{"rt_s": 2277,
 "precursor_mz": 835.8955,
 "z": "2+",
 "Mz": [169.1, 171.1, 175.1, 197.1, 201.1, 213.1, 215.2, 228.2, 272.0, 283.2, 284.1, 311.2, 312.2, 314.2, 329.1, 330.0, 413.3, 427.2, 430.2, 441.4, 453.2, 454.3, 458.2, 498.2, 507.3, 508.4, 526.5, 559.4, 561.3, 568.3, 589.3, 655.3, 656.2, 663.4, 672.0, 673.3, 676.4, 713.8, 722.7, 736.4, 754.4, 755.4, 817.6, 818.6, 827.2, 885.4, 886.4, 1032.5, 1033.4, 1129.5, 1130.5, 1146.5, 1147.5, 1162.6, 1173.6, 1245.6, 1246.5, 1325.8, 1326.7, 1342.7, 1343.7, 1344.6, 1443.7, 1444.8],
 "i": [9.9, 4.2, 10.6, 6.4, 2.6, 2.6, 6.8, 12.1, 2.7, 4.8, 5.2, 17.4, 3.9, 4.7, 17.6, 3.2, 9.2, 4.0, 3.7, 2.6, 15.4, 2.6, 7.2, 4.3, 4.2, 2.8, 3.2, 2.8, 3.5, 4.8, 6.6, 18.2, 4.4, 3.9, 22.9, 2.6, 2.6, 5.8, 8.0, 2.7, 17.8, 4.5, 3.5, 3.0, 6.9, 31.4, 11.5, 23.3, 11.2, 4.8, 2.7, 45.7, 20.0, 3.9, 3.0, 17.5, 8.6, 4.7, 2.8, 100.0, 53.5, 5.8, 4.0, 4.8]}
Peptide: GGLTPVNFMVSDYDR
Match probability: 0.99
Mods: none | Intensity explained: 74% | Order not shown by the fragments: G1-L3, Y13-D14
Annotated peaks:
- y1, 175.1
- y3, 453.2
- y4, 568.3
- y5, 655.3
- y6, 754.4
- y7, 885.4
- y8, 1032.5
- y9, 1146.5
- y10, 1245.6
- y11, 1342.7
- y11++, 672.0
- y12, 1443.7
- b3, 228.2
- b4, 329.1
- y6-H2O, 736.4
- y9-NH3, 1129.5
- b4-H2O, 311.2
- b6-H2O, 507.3
- y3 iso1, 454.3
- y5 iso1, 656.2
- y6 iso1, 755.4
- y7 iso1, 886.4
- y8 iso1, 1033.4
- y9-NH3 iso1, 1130.5
- y9 iso1, 1147.5
- y10 iso1, 1246.5
- y11 iso1, 1343.7

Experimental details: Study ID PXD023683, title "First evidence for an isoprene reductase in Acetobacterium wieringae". Sample details: organism: enrichment culture (Acetobacterium wieringae and Comamonas sp.); material: cells; medium: H2/bicarbonate minimal medium; treatment: no isoprene; time: 10 days. The proteins were cleaved with trypsin. Instrument: Orbitrap Fusion Lumos; fragmentation: HCD. Fragments were measured at unit resolution, so match them within 0.5 m/z.